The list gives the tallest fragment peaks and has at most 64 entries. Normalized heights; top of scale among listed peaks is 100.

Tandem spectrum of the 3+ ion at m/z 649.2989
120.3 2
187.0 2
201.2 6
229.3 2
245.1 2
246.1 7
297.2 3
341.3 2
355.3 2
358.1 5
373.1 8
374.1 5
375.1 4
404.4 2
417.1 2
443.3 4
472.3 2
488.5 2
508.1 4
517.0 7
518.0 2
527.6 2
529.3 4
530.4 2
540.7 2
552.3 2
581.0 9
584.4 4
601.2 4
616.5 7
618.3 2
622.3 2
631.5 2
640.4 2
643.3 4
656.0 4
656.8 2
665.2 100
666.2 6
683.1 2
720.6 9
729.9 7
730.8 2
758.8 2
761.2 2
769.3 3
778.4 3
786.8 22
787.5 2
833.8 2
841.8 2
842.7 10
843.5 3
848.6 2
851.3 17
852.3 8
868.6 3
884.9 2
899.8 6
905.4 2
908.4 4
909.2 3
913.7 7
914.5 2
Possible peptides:
* MNENEPAGAFPSGDRPTR | 0.99
Molecular formula: C80H124N26O29S
Monoisotopic mass: 1944.8748 Da
Precursor error: +0.0 ppm
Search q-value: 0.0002
Order not shown by the fragments: M1-N2, N4-E5, G8-A9, F10-D14, P16-R18
Marked peaks: [(373.1, "y3"), (529.3, "y4"), (517.0, "y9++"), (581.0, "y11++"), (616.5, "y12++"), (665.2, "y13++"), (786.8, "y15++"), (851.3, "y16++"), (246.1, "b2"), (618.3, "b5"), (720.6, "y14-H2O++"), (842.7, "y16-NH3++"), (601.2, "b5-NH3"), (769.3, "b7-NH3")]

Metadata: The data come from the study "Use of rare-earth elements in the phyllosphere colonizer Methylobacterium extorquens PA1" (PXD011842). The sample originates from Methylorubrum extorquens PA1. Conditions of this sample: strain: PA1; material: bacterial cells. The digest was prepared with trypsin. Fragmentation was carried out by HCD, with Orbitrap Fusion as the instrument. Fragment tolerance: 0.5 m/z.